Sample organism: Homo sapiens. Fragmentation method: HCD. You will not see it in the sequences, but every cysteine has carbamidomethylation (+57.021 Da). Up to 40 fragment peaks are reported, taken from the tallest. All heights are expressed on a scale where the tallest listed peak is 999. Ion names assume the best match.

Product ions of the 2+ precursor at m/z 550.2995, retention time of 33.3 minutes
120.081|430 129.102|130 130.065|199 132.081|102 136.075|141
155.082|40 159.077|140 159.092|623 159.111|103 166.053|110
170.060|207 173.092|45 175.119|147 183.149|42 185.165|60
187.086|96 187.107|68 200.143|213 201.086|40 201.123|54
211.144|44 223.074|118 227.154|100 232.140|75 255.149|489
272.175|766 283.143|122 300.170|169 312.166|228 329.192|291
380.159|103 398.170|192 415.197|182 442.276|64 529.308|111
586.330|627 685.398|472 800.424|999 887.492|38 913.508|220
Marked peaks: {"y1+ +R": 175.12, "y2+ +G": 232.14, "y3+ +P": 329.19, "y4+ +I": 442.28, "y5+ +S": 529.31, "y6+ +G": 586.33, "y7+ +V": 685.40, "y8+ +D": 800.42, "y9+ +L": 913.51, "b2+ +WL": 300.17, "b3+ +D": 415.20, "y3-NH3+": 312.17, "a2+": 272.18, "int PG": 155.08, "int IP-CO": 183.15, "int SI": 201.12, "int IP": 211.14, "W immonium": 159.09}
Interpretation: WLDVGSIPGR
Match probability: 99%
Mods: none
Formula: C50H78N14O14
Calculated mass: 1098.5822 Da
Mass error: +2.0 ppm
Intensity explained: 61%
Cleavages seen: 9 of 9
Protein: Beta-mannosidase (MANBA, O00462)
Precursor neutral mass: 1098.584 Da
Stretches of unproven order: none